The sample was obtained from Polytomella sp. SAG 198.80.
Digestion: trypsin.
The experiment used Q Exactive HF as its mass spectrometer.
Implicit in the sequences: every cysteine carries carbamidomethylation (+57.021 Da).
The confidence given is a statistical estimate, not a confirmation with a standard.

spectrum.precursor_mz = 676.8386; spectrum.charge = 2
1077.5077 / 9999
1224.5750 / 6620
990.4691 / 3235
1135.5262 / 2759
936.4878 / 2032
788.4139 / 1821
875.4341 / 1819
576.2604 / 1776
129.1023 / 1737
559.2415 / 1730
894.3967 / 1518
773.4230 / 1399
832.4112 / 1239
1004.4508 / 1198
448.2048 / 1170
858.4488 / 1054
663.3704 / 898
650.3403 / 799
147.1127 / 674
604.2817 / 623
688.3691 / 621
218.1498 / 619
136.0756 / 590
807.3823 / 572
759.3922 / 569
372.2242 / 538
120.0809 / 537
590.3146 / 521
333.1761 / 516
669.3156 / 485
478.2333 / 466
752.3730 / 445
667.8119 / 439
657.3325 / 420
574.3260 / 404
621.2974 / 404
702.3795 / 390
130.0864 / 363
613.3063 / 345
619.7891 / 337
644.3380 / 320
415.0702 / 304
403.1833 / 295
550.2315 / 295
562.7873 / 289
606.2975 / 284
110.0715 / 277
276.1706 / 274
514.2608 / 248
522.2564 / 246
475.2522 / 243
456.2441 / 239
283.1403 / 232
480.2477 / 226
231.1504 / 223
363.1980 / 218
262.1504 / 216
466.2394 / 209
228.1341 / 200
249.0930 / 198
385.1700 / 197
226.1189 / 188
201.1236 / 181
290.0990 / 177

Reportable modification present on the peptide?
No reportable modification.

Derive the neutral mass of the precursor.
(m/z − 1.00728) × 2 = 1351.663 Da.

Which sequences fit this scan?
1. KFSDSIVQDDAK | almost certain

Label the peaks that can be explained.
120.0809 = imm. F, 129.1023 = y1-H2O, 130.0864 = y1-NH3, 147.1127 = y1, 201.1236 = y2-NH3, 218.1498 = y2, 228.1341 = internal VQ, 276.1706 = b2, 290.0990 = internal SDS, 333.1761 = y3, 363.1980 = b3, 403.1833 = internal SDSI, 448.2048 = y4, 456.2441 = internal IVQD, 478.2333 = b4, 559.2415 = y5-NH3, 576.2604 = y5, 604.2817 = y11-NH3²⁺, 788.4139 = y7, 990.4691 = y9, 1077.5077 = y10, 1135.5262 = b10, 1224.5750 = y11

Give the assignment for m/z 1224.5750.
Ion y11 is the peak at m/z 1224.5750: the last 11 residues (FSDSIVQDDAK), charge 1+.

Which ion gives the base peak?
Assignment for m/z 1077.5077: y10, i.e. the last 10 residues (SDSIVQDDAK), charge 1+.